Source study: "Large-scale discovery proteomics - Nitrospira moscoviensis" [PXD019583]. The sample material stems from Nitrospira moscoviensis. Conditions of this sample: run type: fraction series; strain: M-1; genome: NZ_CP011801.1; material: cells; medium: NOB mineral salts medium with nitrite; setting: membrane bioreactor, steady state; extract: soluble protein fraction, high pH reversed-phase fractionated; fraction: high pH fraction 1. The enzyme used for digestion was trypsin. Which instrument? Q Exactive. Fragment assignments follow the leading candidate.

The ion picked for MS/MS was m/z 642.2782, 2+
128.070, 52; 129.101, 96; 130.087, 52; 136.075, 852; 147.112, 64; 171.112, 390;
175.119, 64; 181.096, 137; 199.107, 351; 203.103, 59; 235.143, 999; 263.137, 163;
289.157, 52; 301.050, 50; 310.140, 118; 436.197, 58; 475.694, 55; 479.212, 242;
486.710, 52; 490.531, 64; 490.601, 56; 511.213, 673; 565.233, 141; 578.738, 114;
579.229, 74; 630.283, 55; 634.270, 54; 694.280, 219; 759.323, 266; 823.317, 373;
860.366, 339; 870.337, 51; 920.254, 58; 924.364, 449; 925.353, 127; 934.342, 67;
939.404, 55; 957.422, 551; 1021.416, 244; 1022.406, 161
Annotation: 136.075 = imm(Y), 171.112 = internal PT-CO, 175.119 = y1+, 181.096 = internal PT-H2O, 199.107 = internal PT, 235.143 = a2+, 263.137 = b2+, 289.157 = y2+, 436.197 = y3+, 479.212 = y8-CH4SO++, 511.213 = y8++, 565.233 = y4+, 630.283 = y5-CH4SO+, 694.280 = y5+, 759.323 = y6-CH4SO+, 823.317 = y6+, 860.366 = y7-CH4SO+, 924.364 = y7+, 957.422 = y8-CH4SO+, 1021.416 = y8+
Possible identities:
- YVPTEEEM(ox)NR | 99%
Modifications: oxidation on M8; Molecular formula: C53H82N14O21S; Source protein: Putative NHL repeat protein (NITMOv2_1342, A0A0K2G9Z7); Position in protein: 437-446; Taxon: Nitrospira moscoviensis; Residues whose order the peaks leave open: Y1-V2